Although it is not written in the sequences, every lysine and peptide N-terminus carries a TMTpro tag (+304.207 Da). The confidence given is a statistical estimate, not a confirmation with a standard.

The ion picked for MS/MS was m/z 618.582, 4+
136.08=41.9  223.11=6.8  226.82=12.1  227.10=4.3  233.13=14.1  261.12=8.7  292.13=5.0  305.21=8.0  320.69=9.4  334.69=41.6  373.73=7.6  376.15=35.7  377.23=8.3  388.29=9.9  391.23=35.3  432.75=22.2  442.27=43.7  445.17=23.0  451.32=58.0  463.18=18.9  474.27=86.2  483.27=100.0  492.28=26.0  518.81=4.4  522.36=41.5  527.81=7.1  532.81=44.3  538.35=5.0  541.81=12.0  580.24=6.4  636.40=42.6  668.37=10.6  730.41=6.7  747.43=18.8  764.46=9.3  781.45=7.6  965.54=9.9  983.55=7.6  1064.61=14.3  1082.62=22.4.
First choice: HPEITTVPYDSYQNAK (0.99)
Chemical formula: C99[13C]14H173N23[15N]4O34
Monoisotopic mass: 2470.2989 Da
Cleavages seen: 9 of 15
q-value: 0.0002
Residues whose order the peaks leave open: P2-E3, P8-Y12
Ion assignments: 136.08 = imm. Y | 227.10 = int(PE) | 233.13 = int(PY-CO) | 261.12 = int(PY) | 292.13 = int(YQ) | 305.21 = intact tag | 334.69 = b3++ | 376.15 = int(PYD) | 391.23 = b4++ | 432.75 = b5-H2O++ | 442.27 = b1 | 451.32 = y1 | 463.18 = int(PYDS) | 483.27 = b6-H2O++ | 492.28 = b6++ | 522.36 = y2 | 532.81 = b7-H2O++ | 541.81 = b7++ | 636.40 = y3 | 668.37 = b3 | 747.43 = y4-NH3 | 764.46 = y4 | 781.45 = b4 | 965.54 = b6-H2O | 983.55 = b6 | 1064.61 = b7-H2O | 1082.62 = b7

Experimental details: Peptides were generated by digestion with trypsin. For these measurements the instrument was Orbitrap Fusion Lumos.